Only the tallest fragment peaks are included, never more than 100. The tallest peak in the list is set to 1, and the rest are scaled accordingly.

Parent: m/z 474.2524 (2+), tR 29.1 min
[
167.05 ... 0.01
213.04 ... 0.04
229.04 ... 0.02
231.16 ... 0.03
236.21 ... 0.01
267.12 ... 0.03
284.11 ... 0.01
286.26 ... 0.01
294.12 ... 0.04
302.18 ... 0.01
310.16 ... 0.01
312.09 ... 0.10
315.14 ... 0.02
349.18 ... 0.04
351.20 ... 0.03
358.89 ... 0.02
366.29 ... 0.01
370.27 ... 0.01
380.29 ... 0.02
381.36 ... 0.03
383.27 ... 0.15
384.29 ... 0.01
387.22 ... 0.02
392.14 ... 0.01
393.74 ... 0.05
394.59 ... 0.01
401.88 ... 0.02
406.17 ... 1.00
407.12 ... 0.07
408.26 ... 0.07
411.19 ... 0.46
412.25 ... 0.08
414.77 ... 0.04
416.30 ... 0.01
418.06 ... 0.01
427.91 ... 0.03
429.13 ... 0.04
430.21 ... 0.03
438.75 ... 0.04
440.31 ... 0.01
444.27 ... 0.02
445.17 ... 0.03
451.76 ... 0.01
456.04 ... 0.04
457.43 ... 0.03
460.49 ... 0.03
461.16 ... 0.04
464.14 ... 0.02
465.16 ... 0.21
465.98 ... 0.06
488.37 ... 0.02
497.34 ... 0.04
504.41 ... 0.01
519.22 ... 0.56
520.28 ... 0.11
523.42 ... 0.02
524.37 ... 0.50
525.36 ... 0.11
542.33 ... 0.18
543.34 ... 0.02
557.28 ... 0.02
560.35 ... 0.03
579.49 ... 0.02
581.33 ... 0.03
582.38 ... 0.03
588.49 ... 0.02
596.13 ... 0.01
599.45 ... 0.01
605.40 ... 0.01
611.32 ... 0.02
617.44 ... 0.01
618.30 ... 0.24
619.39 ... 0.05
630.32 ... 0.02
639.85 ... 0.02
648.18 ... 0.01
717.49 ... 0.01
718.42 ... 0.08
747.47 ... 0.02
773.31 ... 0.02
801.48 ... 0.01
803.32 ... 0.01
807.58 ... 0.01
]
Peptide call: ETVVLGC[Propionamide]R
ID confidence: high, 90%
Monoisotopic mass: 946.4906 Da | Mass error: -0.4 ppm | Matched intensity: 71%
Explained peaks:
mz,ion
213.04,b2-18
231.16,b2
312.09,b3-18
349.18,y2
406.17,y3
407.12,y3 M+1
411.19,b4-18
412.25,b4-18 M+1
429.13,b4
465.16,prec-18^2+
519.22,y4
520.28,y4 M+1
524.37,b5-18
525.36,b5-18 M+1
542.33,b5
543.34,b5 M+1
581.33,b6-18
618.30,y5
619.39,y5 M+1
773.31,b7

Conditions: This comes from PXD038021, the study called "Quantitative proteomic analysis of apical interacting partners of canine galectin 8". Sample source (organism): Canis lupus familiaris. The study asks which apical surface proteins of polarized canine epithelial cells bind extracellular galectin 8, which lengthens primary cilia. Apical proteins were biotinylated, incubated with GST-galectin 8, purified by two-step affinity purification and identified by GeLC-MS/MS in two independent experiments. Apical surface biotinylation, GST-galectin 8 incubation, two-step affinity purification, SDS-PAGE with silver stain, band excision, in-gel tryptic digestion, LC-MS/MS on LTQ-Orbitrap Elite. Recorded for this sample: treatment: GST-galectin 8 pull-down; extract: apical biotinylation and two-step affinity purification. Protease used: trypsin. Instrument = LTQ Orbitrap Elite; fragmentation = CID. Fragments were measured at unit resolution, so match them within 0.5 m/z.